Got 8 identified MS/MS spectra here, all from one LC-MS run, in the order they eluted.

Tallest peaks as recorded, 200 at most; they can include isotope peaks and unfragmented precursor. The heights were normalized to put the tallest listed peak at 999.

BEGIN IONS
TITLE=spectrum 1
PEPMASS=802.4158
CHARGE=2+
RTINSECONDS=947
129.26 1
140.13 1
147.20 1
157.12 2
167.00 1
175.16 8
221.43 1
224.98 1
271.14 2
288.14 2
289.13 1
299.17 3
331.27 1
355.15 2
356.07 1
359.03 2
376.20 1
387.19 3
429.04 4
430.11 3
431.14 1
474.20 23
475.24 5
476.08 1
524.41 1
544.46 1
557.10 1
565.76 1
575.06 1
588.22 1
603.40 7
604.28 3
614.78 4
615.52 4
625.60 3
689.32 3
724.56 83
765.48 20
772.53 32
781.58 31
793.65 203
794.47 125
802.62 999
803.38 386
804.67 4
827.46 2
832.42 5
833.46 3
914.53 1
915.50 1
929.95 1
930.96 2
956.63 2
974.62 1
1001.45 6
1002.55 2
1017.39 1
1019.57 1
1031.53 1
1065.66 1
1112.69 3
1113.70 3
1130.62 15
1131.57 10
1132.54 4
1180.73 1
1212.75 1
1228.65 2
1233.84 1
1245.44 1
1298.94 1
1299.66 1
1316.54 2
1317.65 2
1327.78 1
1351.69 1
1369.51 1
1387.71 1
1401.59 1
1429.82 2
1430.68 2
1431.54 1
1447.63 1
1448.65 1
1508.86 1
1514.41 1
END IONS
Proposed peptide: MRADESHPHRVLR
Probability correct: 90%
Next best: -
Modifications: none; Formula: C66H110N26O19S; Calculated monoisotopic mass: 1602.8161 Da; Error: +0.6 ppm; Explained intensity: 14%; Bond coverage: 3 of 12; Order not shown by the fragments: M1-D4, S6-L12
Identified fragments: 175.16 y1, 474.20 b4, 475.24 b4 isotope, 603.40 b5, 604.28 b5 isotope, 793.65 p-H2O++, 1001.45 y8, 1002.55 y8 isotope, 1130.62 y9, 1131.57 y9 isotope

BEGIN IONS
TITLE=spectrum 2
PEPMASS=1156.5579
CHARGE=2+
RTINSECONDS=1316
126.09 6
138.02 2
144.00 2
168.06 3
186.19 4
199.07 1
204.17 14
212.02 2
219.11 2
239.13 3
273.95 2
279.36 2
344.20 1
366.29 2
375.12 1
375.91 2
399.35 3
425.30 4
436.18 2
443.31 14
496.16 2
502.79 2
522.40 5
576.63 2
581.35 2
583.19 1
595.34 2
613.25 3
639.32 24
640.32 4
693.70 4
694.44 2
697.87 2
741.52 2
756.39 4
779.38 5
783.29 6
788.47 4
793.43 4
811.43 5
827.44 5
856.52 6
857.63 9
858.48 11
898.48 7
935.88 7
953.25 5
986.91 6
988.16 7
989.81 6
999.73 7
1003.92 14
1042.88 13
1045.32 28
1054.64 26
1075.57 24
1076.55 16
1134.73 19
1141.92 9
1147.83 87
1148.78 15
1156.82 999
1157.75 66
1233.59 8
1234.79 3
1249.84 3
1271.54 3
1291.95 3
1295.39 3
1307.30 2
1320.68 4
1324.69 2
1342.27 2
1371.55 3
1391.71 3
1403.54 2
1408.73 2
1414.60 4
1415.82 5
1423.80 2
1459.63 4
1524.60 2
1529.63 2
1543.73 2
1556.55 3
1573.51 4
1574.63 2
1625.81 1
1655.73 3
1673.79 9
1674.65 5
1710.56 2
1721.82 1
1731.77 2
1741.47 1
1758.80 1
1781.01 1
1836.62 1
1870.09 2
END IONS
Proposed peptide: TISSSSERGSSPTHSATPVHTSV
Probability correct: 90%
Next best: -
Modifications: none; Formula: C94H154N30O38; Calculated monoisotopic mass: 2311.1040 Da; Error: -1.2 ppm; Explained intensity: 14%; Bond coverage: 8 of 22; Order not shown by the fragments: T1-S10, P12-H14, A16-T17, P18-V19, S22-V23
Identified fragments: 425.30 y4-H2O, 443.31 y4, 639.32 y6, 640.32 y6 isotope, 793.43 y8-H2O, 811.43 y8, 898.48 y9, 935.88 b19++, 1003.92 b20++, 1054.64 b21++, 1147.83 p-H2O++, 1233.59 y12, 1234.79 y12 isotope, 1320.68 y13, 1414.60 b14, 1655.73 b17-H2O, 1673.79 b17, 1674.65 b17 isotope, 1731.77 y17-H2O

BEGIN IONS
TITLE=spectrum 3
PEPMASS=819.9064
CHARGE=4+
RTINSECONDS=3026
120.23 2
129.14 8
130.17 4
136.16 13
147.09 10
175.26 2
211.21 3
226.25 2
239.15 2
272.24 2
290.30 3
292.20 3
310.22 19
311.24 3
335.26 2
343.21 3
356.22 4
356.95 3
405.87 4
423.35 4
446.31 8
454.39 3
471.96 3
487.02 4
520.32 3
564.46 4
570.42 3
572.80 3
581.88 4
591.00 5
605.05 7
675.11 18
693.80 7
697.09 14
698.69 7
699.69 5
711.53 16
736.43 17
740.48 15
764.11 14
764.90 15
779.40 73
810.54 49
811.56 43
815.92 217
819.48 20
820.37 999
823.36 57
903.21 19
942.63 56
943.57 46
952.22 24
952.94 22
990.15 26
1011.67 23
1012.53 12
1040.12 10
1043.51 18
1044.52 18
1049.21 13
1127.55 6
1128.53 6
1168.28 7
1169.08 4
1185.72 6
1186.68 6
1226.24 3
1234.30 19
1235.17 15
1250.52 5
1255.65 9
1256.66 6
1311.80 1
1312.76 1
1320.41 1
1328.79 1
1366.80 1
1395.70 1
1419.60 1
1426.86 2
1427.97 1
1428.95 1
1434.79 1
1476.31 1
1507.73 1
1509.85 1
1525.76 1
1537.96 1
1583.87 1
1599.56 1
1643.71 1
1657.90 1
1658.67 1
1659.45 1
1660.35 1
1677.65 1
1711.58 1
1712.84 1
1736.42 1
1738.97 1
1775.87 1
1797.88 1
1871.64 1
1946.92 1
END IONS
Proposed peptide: VSRPEAAVPGYQHSSESVNTHTPQFFIYK
Probability correct: 99%
Next best: -
Modifications: none; Formula: C148H218N40O45; Calculated monoisotopic mass: 3275.6000 Da; Error: -1.1 ppm; Explained intensity: 25%; Bond coverage: 15 of 28; Order not shown by the fragments: V1-A7, G10-Y11, S15-V18, N19-T20, P23-F25
Identified fragments: 129.14 y1-H2O, 136.16 Y immonium, 147.09 y1, 310.22 y2, 591.00 y9++, 675.11 y17+++, 697.09 b13++, 698.69 y11++, 711.53 b7, 740.48 b14++, 779.40 b22+++, 810.54 b8, 823.36 y21+++, 903.21 b25+++, 942.63 y7, 952.22 b26+++, 1011.67 y17++, 1040.12 b20-H2O++, 1043.51 y8, 1044.52 b28+++, 1049.21 b20++, 1127.55 b11, 1168.28 b22++, 1185.72 y20++, 1234.30 y21++, 1255.65 b12, 1256.66 b12 isotope

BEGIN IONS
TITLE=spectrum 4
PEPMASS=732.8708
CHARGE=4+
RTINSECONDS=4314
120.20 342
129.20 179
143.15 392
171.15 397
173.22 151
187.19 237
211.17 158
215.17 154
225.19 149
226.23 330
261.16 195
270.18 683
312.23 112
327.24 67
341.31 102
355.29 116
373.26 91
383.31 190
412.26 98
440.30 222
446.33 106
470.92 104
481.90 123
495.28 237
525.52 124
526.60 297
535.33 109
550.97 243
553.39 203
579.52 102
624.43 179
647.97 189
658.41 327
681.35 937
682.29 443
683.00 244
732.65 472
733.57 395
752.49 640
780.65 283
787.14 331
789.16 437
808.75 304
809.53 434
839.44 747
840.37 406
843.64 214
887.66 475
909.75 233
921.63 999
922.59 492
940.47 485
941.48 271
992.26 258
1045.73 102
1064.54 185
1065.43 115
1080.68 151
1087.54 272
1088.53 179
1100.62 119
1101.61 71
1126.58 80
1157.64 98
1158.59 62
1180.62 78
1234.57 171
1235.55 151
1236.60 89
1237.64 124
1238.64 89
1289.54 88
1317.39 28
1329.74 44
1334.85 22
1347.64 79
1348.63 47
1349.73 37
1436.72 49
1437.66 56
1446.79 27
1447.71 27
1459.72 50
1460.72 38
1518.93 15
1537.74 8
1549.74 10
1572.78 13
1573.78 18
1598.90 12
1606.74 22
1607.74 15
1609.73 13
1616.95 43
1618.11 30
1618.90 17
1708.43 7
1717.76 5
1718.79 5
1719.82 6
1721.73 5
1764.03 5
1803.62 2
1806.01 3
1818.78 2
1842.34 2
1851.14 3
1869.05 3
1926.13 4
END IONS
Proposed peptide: GLVLGIYAKDKDDDLPQFTSAGESFNK
Probability correct: 99%
Next best: -
Modifications: none; Formula: C131H202N32O44; Calculated monoisotopic mass: 2927.4553 Da; Error: -0.4 ppm; Explained intensity: 50%; Bond coverage: 14 of 26; Order not shown by the fragments: Y7-L15, P16-Q17, S20-A21, S24-F25, N26-K27
Identified fragments: 120.20 F immonium, 129.20 y1-H2O, 143.15 a2, 171.15 b2, 261.16 y2, 270.18 b3, 341.31 y6++, 355.29 a4, 383.31 b4, 440.30 b5, 470.92 y9++, 495.28 y4, 535.33 b6-H2O or y10-H2O++, 553.39 b6, 624.43 y5, 681.35 y6, 682.29 y6 isotope, 752.49 y7 or b14++, 808.75 b15++, 839.44 y8, 840.37 y8 isotope, 921.63 b17++, 940.47 y9, 941.48 y9 isotope, 1045.73 b19++, 1087.54 y10, 1088.53 y10 isotope, 1334.85 b25++, 1436.72 y26++, 1616.95 b15, 1618.11 b15 isotope

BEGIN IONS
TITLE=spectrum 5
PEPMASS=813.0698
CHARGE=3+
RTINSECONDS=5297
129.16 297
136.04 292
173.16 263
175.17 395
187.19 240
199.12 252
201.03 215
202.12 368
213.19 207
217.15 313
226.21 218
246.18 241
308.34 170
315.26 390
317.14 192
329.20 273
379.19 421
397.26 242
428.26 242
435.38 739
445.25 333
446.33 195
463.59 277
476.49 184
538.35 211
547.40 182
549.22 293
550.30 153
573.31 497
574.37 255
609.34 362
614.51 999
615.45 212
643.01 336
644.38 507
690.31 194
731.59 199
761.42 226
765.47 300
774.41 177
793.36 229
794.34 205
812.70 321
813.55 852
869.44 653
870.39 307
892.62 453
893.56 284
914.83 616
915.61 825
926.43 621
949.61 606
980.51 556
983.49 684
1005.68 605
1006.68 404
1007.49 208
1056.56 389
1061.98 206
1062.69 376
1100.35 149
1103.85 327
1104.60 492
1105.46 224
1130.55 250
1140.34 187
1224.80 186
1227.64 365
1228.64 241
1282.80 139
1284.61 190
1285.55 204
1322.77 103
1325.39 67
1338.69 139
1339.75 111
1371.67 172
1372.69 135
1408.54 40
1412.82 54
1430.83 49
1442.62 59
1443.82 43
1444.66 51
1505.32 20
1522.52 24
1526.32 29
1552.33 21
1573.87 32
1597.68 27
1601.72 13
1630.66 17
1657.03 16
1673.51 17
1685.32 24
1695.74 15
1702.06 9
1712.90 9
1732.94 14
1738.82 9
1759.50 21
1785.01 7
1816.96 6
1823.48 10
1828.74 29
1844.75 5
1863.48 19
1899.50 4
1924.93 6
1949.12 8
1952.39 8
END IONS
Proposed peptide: (ac)-STPPLAPTGMASGPFGGPQAQQAAR
Probability correct: 99%
Next best: -
Modifications: acetylation on the N-terminus; Formula: C105H165N31O34S; Calculated monoisotopic mass: 2436.1856 Da; Error: +0.8 ppm; Explained intensity: 40%; Bond coverage: 18 of 24; Order not shown by the fragments: S1-T2, P3-L5, P7-G9, P18-Q19
Identified fragments: 175.17 y1, 213.19 b2-H2O or b4++, 246.18 y2, 317.14 y3, 397.26 a4, 428.26 y4-NH3, 435.38 y8++, 445.25 y4, 538.35 b5, 573.31 y5, 609.34 b6, 614.51 y12++, 643.01 y13++, 644.38 y6, 869.44 y8, 870.39 y8 isotope, 914.83 y19++, 926.43 y9, 983.49 y10, 1103.85 y23++, 1130.55 y11, 1227.64 y12, 1228.64 y12 isotope, 1284.61 y13, 1371.67 y14, 1372.69 y14 isotope, 1442.62 y15, 1443.82 y15 isotope, 1573.87 y16, 1828.74 y19

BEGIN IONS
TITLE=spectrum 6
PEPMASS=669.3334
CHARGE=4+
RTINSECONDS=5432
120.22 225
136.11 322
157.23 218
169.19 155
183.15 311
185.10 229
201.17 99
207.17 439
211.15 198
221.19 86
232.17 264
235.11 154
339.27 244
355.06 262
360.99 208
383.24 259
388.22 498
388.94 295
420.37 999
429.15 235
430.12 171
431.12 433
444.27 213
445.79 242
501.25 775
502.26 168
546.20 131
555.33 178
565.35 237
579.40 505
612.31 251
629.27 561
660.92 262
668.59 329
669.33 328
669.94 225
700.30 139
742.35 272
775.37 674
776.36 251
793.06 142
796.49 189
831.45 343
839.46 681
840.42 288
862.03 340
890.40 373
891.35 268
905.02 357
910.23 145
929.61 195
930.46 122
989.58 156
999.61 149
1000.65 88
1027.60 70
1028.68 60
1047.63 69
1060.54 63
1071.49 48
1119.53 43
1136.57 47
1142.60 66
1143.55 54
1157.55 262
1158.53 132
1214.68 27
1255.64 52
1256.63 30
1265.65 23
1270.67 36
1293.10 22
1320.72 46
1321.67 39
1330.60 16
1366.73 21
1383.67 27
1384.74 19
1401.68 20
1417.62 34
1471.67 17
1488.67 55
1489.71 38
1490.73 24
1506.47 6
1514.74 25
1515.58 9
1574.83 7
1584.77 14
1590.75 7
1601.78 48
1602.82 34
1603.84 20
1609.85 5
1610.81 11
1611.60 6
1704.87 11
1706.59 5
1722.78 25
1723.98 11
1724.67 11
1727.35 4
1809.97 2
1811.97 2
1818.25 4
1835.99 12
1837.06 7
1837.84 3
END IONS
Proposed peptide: SFSMQDLTLIRDEDALPLQGPDGR
Probability correct: 99%
Next best: -
Modifications: none; Formula: C114H184N32O40S; Calculated monoisotopic mass: 2673.3068 Da; Error: -0.9 ppm; Explained intensity: 33%; Bond coverage: 10 of 23; Order not shown by the fragments: S1-F2, S3-Q5, D6-I10, R11-A15, P21-D22, G23-R24
Identified fragments: 120.22 F immonium, 207.17 a2, 232.17 y2, 235.11 b2, 420.37 y8++, 444.27 y4, 501.25 y5, 502.26 y5 isotope, 612.31 y6-NH3, 629.27 y6, 742.35 y7, 839.46 y8, 840.42 y8 isotope, 862.03 b15++, 1047.63 y19++, 1119.53 b10-NH3, 1136.57 b10, 1722.78 b15, 1723.98 b15 isotope

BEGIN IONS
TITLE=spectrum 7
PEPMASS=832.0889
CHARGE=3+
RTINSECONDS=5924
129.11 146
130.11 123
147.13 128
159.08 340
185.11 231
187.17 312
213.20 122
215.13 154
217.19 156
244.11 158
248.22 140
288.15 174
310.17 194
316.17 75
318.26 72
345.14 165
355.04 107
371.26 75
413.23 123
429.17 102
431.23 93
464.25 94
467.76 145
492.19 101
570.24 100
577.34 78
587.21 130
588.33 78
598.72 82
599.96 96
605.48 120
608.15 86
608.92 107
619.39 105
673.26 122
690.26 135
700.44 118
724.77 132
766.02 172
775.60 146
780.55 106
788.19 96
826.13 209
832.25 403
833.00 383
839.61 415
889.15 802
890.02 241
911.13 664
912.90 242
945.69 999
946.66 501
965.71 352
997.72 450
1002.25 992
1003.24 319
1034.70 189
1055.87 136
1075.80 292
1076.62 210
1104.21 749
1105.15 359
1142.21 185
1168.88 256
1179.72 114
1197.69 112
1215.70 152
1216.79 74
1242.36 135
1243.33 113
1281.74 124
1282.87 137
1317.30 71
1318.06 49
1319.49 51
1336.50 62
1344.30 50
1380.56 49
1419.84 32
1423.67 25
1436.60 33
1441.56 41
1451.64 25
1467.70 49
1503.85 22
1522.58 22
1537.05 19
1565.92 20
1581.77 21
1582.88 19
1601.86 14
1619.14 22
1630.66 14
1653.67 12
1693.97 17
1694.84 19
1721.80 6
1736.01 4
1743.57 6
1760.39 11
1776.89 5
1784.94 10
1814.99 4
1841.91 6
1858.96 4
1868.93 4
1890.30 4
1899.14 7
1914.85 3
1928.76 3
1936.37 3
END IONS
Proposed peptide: TGEGFLLVFSVTDRGSFEEIYK
Probability correct: 99%
Next best: -
Modifications: none; Formula: C115H172N26O36; Calculated monoisotopic mass: 2493.2428 Da; Error: +0.8 ppm; Explained intensity: 41%; Bond coverage: 12 of 21; Order not shown by the fragments: T1-G2, S10-V11, T12-R14, G15-I20
Identified fragments: 129.11 y1-H2O, 147.13 y1, 159.08 b2, 288.15 b3, 310.17 y2, 345.14 b4, 464.25 a5, 492.19 b5, 577.34 a6, 587.21 b6-H2O or y15-H2O+++, 605.48 b6, 673.26 y11++, 700.44 b7-H2O, 766.02 y13++, 826.13 p-H2O+++, 839.61 y14++, 889.15 y15++, 945.69 y16++, 1002.25 y17++, 1075.80 y18++, 1104.21 y19++, 1168.88 y20++, 1522.58 b14, 1776.89 y15

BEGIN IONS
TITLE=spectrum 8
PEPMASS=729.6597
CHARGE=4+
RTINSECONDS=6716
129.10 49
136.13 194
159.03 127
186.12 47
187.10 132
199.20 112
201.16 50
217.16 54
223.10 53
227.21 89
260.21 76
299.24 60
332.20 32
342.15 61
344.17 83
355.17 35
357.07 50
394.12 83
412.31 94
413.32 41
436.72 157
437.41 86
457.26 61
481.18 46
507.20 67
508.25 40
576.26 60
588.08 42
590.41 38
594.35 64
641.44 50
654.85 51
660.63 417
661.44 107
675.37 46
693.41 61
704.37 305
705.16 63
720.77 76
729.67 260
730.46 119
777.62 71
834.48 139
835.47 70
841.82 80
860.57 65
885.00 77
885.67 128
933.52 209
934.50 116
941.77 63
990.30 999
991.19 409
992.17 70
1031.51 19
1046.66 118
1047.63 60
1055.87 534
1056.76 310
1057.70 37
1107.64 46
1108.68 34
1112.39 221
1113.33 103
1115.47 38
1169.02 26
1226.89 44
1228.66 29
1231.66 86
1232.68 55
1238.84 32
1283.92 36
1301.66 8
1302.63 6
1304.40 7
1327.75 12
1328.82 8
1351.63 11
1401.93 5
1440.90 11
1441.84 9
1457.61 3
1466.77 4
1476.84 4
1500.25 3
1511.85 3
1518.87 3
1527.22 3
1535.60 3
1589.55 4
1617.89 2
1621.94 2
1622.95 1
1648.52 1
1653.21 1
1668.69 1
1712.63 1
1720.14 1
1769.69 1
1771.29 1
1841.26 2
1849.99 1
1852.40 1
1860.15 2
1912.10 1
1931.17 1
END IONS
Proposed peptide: VSYDDLIMPLSQLLVLKDIRDVEIK
Probability correct: 99%
Next best: -
Modifications: none; Formula: C132H223N31O40S; Calculated monoisotopic mass: 2914.6089 Da; Error: +0.3 ppm; Explained intensity: 51%; Bond coverage: 15 of 24; Order not shown by the fragments: V1-S2, L14-V15, K17-D18, I19-E23, I24-K25
Identified fragments: 129.10 y1-H2O, 136.13 Y immonium, 159.03 a2, 187.10 b2, 260.21 y2, 332.20 b3-H2O, 436.72 y7++, 481.18 y12+++, 590.41 y15+++, 660.63 y17+++, 675.37 b6-H2O, 693.41 b6, 704.37 y18+++, 777.62 y13++, 841.82 y14++, 885.00 y15++, 933.52 y24-H2O+++ or y16-NH3++, 941.77 y16++, 990.30 y17++, 1046.66 y18-H2O++, 1055.87 y18++, 1112.39 y19++, 1115.47 y9, 1169.02 y20++, 1228.66 y10, 1283.92 y22++, 1440.90 y12, 1441.84 y12 isotope

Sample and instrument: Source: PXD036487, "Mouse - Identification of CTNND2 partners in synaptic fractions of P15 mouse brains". The sample was sourced from Mus musculus. Recorded for this sample: strain: Swiss; material: brain synaptic membrane fraction; time: postnatal day 15. Digested with trypsin. The instrument in this experiment was Orbitrap Fusion; ions were fragmented by HCD. Fragment tolerance: 0.5 m/z.